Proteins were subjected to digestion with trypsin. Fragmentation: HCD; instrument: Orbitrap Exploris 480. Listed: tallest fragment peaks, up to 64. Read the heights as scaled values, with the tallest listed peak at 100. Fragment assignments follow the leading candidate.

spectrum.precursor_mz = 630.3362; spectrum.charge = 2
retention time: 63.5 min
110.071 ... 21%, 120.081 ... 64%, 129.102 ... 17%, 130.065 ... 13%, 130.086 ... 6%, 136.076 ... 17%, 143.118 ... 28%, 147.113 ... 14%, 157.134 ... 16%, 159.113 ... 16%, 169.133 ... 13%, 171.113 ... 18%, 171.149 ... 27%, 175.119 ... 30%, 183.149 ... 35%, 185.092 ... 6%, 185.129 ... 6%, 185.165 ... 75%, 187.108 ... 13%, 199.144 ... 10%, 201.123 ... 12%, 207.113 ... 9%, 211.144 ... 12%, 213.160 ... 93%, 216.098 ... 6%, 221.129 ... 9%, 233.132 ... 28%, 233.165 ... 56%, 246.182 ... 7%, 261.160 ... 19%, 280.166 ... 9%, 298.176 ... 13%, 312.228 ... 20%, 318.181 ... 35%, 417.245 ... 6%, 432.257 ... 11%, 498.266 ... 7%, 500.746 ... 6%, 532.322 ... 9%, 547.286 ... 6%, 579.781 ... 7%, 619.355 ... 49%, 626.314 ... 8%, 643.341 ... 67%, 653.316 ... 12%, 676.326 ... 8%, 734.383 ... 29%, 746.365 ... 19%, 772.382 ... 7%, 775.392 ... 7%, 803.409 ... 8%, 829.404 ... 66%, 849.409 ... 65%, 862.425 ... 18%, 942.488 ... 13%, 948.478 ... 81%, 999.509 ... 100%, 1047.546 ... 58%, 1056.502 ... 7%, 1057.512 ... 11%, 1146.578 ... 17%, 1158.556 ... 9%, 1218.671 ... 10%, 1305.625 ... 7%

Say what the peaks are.
120.081 Imm-F | 175.119 y1 | 233.165 a2 | 261.160 b2 | 318.181 b3 | 417.245 y3 | 626.314 y5-NH3 | 643.341 y5 | 772.382 y6 | 829.404 y7 | 942.488 y8 | 999.509 y9 | 1146.578 y10

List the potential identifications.
IFGLGEPELER, probability 99%
Probable second peptide in the scan: VLVVDDSPFIR/2 at m/z 630.35, with 213.160 b2 | 312.228 b3 | 532.322 y4 | 619.355 y5 | 734.383 y6 | 849.409 y7 | 948.478 y8 | 1047.546 y9